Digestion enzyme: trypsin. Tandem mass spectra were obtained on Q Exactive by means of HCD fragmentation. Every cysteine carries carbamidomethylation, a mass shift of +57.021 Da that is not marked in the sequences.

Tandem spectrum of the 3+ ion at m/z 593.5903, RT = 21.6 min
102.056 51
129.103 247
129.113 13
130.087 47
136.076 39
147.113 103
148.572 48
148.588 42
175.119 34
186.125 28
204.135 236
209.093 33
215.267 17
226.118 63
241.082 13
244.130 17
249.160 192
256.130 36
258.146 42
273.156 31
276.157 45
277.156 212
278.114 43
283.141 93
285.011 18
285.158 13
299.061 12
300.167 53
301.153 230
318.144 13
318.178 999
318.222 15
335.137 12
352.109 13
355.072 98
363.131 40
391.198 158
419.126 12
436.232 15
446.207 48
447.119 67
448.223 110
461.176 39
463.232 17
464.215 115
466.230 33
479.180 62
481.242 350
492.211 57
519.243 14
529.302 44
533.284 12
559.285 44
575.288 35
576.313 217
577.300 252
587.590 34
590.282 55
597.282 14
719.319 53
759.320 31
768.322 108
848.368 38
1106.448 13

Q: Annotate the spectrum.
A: immonium E = 102.056 | y1-H2O = 129.103 | y1-NH3 = 130.087 | y1 = 147.113 | b2-H2O = 226.118 | b2 = 244.130 | y2-H2O = 258.146 | a3 = 273.156 | y2 = 276.157 | b3-H2O = 283.141 | b3 = 301.153 | y4 = 519.243 | parent-H2O^3 = 587.590 | y5 = 590.282 | y6 = 719.319 | y13-H2O^2 = 759.320 | y13^2 = 768.322 | y7 = 848.368 | y9 = 1106.448

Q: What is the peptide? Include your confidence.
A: DKGDKEEEEEANEEK
Confidence: firm

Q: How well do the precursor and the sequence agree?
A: From the calculated m/z, 593.5903, an error of 0.0 ppm follows.

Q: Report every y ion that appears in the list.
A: y1, y2, y4, y5, y6, y7, y9 and y13.